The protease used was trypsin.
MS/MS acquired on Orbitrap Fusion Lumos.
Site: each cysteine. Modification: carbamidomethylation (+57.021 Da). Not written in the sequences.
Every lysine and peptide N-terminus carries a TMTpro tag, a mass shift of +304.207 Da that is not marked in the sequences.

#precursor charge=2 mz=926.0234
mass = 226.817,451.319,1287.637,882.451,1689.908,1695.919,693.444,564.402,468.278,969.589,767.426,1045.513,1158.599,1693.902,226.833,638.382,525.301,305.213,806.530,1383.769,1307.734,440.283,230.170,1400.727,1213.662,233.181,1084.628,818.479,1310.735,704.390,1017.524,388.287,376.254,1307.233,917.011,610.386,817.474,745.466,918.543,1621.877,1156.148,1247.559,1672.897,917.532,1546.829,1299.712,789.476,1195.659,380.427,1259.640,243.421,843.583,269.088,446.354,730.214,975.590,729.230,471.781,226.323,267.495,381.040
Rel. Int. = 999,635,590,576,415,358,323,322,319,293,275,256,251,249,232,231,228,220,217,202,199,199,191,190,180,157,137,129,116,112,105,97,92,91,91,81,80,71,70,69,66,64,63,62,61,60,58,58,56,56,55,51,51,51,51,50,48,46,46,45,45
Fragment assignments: cleaved tag (305.213), a1 (440.283), y1 (451.319), b1 (468.278), b2 (525.301), y2 (564.402), a3 (610.386), b3 (638.382), y3 (693.444), b4 (767.426), y4 (806.530), b5 (882.451), precursor-H2O 2+ (917.011), y5 (969.589), a6 (1017.524), b6 (1045.513), y6 (1084.628), b7 (1158.599), y7-H2O (1195.659), y7 (1213.662), a8 (1259.640), b8 (1287.637), y9 (1383.769), b9 (1400.727)
Possible identities: {"YGIEDYLEIK": "firm"}
PTMs: only the fixed ones
Chemical formula: C74[13C]14H137N13[15N]4O25
Calculated mass: 1850.0323 Da
Explained intensity: 56%
Measured neutral mass: 1850.032 Da